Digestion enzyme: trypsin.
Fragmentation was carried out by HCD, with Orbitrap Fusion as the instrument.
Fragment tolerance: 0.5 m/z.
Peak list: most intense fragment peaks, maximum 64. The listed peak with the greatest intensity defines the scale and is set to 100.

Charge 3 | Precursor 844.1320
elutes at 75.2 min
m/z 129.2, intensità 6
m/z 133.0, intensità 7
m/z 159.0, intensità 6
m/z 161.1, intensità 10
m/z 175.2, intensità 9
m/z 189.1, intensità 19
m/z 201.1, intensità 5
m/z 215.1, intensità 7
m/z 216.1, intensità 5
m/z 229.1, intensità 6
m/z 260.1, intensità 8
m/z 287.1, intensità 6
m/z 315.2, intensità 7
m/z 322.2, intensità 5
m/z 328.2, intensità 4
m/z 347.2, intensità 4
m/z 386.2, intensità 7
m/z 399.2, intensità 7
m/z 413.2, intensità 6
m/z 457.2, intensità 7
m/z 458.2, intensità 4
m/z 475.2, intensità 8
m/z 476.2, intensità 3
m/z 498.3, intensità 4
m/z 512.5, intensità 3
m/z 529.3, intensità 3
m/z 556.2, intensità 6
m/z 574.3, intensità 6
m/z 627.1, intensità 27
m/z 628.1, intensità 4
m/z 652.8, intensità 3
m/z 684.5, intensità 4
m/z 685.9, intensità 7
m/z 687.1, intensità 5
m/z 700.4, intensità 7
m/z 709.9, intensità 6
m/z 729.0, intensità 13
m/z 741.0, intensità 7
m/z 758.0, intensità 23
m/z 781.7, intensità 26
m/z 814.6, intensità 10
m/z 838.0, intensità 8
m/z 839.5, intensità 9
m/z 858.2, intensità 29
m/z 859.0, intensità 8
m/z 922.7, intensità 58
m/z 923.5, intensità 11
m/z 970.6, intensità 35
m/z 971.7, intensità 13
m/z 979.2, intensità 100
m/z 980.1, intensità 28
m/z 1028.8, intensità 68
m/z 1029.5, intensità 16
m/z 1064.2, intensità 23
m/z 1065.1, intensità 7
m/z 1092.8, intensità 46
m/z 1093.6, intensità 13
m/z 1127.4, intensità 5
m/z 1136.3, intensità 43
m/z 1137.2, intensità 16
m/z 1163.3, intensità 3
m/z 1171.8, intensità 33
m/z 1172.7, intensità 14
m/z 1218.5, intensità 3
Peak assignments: 175.2: y_1 +R | 627.1: y_12^2+ | 684.5: y_13^2+ +D | 741.0: y_14^2+ +L | 814.6: y_15^2+ +F | 858.2: y_16^2+ +S | 922.7: y_17^2+ +E | 979.2: y_18^2+ +I | 1028.8: y_19^2+ +V | 1092.8: y_21^2+ +GA | 729.0: y_21^3+ | 1136.3: y_22^2+ +S | 758.0: y_22^3+ | 1171.8: y_23^2+ +A | 781.7: y_23^3+ | 189.1: b_2 +GM | 260.1: b_3 +A | 347.2: b_4 +S | 475.2: b_6 +GA | 574.3: b_7 +V | 386.2: b_5-H2O | 457.2: b_6-H2O | 556.2: b_7-H2O | 161.1: a_2
Peptide matches: {"GMASGAVIESFLDKGRGPVATVLVR": "99%"}
Modified residues: none
Formula: C111H188N32O33S
Theoretical neutral mass: 2529.3737 Da
Matched intensity: 63%
Stretches of unproven order: G1-M2, G5-A6, K14-V24